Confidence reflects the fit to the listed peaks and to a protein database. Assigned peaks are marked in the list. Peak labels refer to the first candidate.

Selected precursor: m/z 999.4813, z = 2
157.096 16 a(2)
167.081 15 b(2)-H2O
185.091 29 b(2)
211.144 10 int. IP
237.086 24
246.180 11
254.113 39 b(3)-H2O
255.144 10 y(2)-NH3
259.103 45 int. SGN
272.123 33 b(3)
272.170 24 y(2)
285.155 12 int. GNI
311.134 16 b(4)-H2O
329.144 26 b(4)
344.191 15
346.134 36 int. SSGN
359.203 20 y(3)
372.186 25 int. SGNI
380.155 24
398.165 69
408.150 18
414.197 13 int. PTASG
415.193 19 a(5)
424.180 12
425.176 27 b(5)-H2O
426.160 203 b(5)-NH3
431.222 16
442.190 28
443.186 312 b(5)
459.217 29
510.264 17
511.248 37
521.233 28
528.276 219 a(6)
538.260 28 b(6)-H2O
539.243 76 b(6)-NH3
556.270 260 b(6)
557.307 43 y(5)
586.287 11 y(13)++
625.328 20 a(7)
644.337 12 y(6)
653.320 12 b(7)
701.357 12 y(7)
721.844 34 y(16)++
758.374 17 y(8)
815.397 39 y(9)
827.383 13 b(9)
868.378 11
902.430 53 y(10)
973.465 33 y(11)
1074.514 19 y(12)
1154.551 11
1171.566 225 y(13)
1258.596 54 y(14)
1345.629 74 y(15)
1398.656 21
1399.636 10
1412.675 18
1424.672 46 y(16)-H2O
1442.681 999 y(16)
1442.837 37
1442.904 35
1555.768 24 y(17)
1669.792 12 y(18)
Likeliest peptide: PSSGNIPSSPTASGGGSPTSPR
Confidence: almost certain
Other possibilities: none found
Modifications: none; Formula: C81H132N26O33; Theoretical neutral mass: 1996.9450 Da; Species: Homo sapiens; Observed mass: 1996.948 Da; Stretches of unproven order: P1-S2, P18-T19, P21-R22

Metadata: Sampled organism(s): Homo sapiens. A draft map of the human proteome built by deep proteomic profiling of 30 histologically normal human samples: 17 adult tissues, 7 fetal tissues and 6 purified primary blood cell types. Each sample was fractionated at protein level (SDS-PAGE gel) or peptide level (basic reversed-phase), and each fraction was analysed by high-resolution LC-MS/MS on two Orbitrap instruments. For digestion, trypsin was used. Fragmentation technique: HCD.